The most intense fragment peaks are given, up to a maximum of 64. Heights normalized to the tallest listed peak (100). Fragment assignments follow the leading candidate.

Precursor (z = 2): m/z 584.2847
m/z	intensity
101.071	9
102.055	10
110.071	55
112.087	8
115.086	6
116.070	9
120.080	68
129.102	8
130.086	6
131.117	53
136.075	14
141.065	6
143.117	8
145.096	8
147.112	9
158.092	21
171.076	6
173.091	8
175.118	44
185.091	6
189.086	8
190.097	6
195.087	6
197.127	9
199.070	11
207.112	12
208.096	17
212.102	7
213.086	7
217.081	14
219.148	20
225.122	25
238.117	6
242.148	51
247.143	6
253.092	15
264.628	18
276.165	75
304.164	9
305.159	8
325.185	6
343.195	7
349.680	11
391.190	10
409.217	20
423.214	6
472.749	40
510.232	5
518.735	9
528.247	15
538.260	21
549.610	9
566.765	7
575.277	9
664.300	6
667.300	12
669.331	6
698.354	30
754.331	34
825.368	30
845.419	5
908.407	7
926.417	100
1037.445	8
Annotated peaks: {"Q immonium": 101.071, "E immonium": 102.055, "R-NH3 immonium": 112.087, "F immonium": 120.080, "int. TA-CO": 145.096, "y1-NH3": 158.092, "int. TA": 173.091, "y1": 175.118, "int. SE-CO": 189.086, "int. SE-H2O": 199.070, "int. SE": 217.081, "b2-NH3": 225.122, "b2": 242.148, "y2-NH3": 305.159, "b3-H2O": 325.185, "b3": 343.195, "y3": 409.217, "y9-H2O++": 518.735, "y4": 538.260, "p-H2O++": 575.277, "y5": 667.300, "y6": 754.331, "y7": 825.368, "y8-H2O": 908.407, "y8": 926.417, "y9-NH3": 1037.445}
Potential peptides: {"LQTASEESFR": "99%"}
Chemical formula: C49H78N14O19
Matched intensity: 50%
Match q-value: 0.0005
From protein: BMA-SPC-1 (Bma-spc-1, A0A0H5S2L4)
Location: 81-90
Taxon: Brugia malayi
Observed mass: 1166.555 Da
Stretches of unproven order: L1-Q2, S8-F9

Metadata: The sample originates from Brugia malayi. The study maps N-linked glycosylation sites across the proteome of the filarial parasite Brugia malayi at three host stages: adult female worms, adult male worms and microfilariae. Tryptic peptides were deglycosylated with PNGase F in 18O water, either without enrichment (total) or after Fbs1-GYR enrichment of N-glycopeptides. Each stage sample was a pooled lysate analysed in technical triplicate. Conditions of this sample: material: microfilariae; time: microfilariae; treatment: PNGase F deglycosylation in 18O water; extract: total tryptic peptides (no enrichment). The sample was digested using trypsin. Precursors were fragmented using HCD; instrument: Q Exactive.